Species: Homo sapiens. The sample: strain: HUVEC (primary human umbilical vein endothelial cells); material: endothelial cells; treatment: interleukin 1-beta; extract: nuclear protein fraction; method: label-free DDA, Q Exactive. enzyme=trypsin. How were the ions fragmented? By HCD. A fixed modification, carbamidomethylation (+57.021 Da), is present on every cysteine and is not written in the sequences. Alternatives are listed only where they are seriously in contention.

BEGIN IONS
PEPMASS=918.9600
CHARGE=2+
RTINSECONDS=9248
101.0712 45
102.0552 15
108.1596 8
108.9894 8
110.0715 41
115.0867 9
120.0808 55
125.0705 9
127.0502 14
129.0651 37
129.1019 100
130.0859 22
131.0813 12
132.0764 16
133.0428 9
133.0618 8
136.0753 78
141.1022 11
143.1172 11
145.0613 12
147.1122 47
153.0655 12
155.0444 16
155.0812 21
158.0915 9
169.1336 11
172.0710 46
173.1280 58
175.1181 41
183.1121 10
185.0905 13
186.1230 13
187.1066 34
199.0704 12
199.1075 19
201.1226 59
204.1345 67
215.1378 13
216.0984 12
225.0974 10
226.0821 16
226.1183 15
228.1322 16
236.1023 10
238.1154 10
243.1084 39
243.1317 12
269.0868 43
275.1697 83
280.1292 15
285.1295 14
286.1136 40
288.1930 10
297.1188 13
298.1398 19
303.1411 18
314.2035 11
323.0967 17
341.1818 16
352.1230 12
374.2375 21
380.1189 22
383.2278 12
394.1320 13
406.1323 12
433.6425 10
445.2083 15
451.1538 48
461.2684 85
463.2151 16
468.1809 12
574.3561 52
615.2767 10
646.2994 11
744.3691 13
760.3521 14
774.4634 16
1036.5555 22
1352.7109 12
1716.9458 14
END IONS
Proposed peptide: GNNQADTVDFSIISVAGK with an M+1 precursor [high]; else GNNQ(+0.98)ADTVDFSIISVAGK [very low]
Formula: C78H126N22O29
Share of listed intensity explained: 45%
From protein: Mediator of RNA polymerase II transcription subunit 1 (MED1, Q15648)
Protein positions: 922-939
Species: Homo sapiens
Observed mass: 1835.905 Da (M+1 peak)
Peak labels (first sequence):
| m/z | ion |
|---|---|
| 101.07 | Imm-Q |
| 120.08 | Imm-F |
| 129.10 | y1-H2O |
| 130.09 | y1-NH3 |
| 147.11 | y1 |
| 155.04 | b2-NH3 |
| 172.07 | b2 |
| 186.12 | y2-H2O |
| 187.11 | y2-NH3 |
| 204.13 | y2 |
| 228.13 | internal-VAG |
| 269.09 | b3-NH3 |
| 275.17 | y3 |
| 286.11 | b3 |
| 314.20 | internal-SII |
| 374.24 | y4 |
| 461.27 | y5 |
| 463.22 | internal-TVDF |
| 468.18 | b5-NH3 |
| 574.36 | y6 |
| 774.46 | y8 |
| 1036.56 | y10 |